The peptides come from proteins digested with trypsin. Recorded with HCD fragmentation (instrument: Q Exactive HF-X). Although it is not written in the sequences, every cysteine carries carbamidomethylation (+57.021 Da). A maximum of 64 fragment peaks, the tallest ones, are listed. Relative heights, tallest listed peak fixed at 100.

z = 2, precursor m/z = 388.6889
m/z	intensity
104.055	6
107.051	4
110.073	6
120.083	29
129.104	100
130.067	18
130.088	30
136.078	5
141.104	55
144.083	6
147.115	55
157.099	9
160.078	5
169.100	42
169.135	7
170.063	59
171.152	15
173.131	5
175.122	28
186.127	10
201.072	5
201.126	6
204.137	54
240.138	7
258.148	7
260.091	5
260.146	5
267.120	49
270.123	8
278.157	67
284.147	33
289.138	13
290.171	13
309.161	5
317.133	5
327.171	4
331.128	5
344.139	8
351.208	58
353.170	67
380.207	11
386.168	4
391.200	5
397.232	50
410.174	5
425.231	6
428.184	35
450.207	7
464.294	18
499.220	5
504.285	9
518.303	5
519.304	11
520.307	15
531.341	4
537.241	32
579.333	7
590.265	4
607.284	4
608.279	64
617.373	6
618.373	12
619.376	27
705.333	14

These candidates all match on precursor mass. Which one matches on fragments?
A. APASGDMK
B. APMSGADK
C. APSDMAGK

Candidate A. b and y ions matched: 11 for A, 5 for B and 6 for C.

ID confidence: 99%
Peak labels: y(1)-H2O (129.104), y(2) (278.157), y(7)^2 (353.170), y(6) (608.279), y(1) (147.115), a(2) (141.104), b(2) (169.100), internal PASGD (428.184), y(5) (537.241), y(1)-NH3 (130.088), y(7) (705.333), b(3) (240.138), y(4) (450.207), imm(M) (104.055), internal ASGD (331.128), y(2)-H2O (260.146), internal SGD (260.091), b(6) (499.220), b(4)-H2O (309.161), b(4) (327.171), y(6)-H2O (590.265)